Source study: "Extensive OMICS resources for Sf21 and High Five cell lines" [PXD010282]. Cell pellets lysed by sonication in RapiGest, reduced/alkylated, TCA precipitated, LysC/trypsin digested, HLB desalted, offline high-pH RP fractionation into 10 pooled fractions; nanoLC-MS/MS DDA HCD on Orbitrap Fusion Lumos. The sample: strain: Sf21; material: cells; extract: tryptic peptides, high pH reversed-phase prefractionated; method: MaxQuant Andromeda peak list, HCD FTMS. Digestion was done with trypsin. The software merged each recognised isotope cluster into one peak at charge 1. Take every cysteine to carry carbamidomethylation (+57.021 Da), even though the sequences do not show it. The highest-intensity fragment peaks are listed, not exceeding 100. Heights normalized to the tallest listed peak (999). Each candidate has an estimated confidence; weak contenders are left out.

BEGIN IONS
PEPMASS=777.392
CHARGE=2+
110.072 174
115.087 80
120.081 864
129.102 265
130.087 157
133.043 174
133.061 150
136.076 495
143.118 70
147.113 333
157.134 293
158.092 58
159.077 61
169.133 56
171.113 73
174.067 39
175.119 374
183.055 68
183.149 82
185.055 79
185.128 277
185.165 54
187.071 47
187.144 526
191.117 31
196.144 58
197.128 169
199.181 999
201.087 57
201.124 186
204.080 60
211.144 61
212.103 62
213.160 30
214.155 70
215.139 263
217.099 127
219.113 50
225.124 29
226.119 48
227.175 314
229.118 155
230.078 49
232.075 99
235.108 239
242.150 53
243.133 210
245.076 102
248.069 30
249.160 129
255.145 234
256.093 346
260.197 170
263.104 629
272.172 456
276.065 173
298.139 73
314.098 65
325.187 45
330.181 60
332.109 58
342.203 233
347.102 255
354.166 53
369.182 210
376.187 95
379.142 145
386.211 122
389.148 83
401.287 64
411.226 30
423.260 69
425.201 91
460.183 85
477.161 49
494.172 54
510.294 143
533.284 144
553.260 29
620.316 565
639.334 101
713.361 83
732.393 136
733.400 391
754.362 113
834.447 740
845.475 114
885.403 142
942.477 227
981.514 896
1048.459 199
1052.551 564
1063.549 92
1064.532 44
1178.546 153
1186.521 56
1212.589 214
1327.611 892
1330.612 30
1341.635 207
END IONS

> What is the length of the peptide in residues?
Peptide length = 13 residues.

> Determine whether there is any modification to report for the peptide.
No, none.

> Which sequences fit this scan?
IIDCAFTLSFNPR
Reliability: 99%
Could also be: none in contention

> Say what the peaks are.
175.119 [y1+], 272.172 [y2+], 386.211 [y3+], 533.284 [y4+], 620.316 [y5+], 733.400 [y6+], 834.447 [y7+], 981.514 [y8+], 1052.551 [y9+], 1212.589 [y10+], 1327.611 [y11+], 227.175 [b2+], 342.203 [b3+], 158.092 [y1-NH3+], 255.145 [y2-NH3+], 199.181 [a2+], 187.144 [TL-CO internal], 191.117 [AF-CO internal], 197.128 [TL-H2O internal], 201.124 [LS internal], 204.080 [CA-CO internal], 212.103 [NP internal], 215.139 [TL internal], 217.099 [SF-H2O internal], 219.113 [AF internal], 229.118 [ID internal], 232.075 [CA internal], 235.108 [SF internal], 248.069 [DC-CO internal], 276.065 [DC internal], 347.102 [DCA internal], 379.142 [CAF internal], 389.148 [IDC internal], 460.183 [IDCA internal], 494.172 [DCAF internal], 120.081 [imm. F], 133.043 [imm. C(cam)]

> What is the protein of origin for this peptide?
Methionine aminopeptidase 2 (LOC126911968, A0A9R0E1T7, Spodoptera frugiperda), residues 252 to 264; the same sequence is also encoded elsewhere (other genes: 2).

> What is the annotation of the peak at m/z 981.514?
m/z 981.514 is due to y8+, that is, the last 8 residues (FTLSFNPR), charge 1+.

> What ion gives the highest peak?
m/z 199.181: a2+, the first 2 residues (II), charge 1+, minus CO.

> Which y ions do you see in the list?
y1, y2, y3, y4, y5, y6, y7, y8, y9, y10 and y11.